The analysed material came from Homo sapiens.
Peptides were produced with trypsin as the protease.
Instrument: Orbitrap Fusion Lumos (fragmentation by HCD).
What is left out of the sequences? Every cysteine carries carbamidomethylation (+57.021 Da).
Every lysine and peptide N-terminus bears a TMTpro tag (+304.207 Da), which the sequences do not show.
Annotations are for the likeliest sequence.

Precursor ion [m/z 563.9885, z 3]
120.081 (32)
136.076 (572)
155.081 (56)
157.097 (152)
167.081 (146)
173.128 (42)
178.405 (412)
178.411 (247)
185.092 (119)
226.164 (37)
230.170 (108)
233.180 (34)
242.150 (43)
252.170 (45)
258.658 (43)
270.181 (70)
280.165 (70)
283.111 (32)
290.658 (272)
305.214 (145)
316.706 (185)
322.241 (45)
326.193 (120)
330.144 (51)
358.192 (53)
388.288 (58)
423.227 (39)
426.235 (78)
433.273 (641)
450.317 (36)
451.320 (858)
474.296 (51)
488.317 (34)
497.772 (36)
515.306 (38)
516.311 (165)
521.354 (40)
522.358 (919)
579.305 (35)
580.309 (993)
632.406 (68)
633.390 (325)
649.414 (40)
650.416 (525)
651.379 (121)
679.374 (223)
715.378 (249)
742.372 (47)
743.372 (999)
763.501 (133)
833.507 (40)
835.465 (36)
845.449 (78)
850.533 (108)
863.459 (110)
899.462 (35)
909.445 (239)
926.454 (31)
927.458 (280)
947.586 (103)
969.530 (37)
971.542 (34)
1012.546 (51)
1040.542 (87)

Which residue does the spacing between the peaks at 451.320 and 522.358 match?
Peak-to-peak difference 71.038; matches alanine (A), residue mass 71.037.

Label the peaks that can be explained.
136.076 is imm Y, 157.097 is int. PS-CO, 167.081 is int. PS-H2O, 185.092 is int. PS, 226.164 is y1 2+, 242.150 is int. IQ, 305.214 is intact tag, 426.235 is int. PSIQ, 433.273 is b1, 451.320 is y1, 474.296 is y6 2+, 516.311 is b2-CH4SO, 522.358 is y2, 580.309 is b2, 632.406 is y3-H2O, 633.390 is y3-NH3, 650.416 is y3, 679.374 is b3-CH4SO, 715.378 is a3, 743.372 is b3, 763.501 is y4, 833.507 is y5-NH3, 850.533 is y5, 863.459 is b5-CH4SO, 899.462 is a5, 909.445 is b5-H2O, 927.458 is b5, 947.586 is y6, 1012.546 is a6, 1040.542 is b6

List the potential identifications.
QM[+15.9949]YPSIQAK [0.99]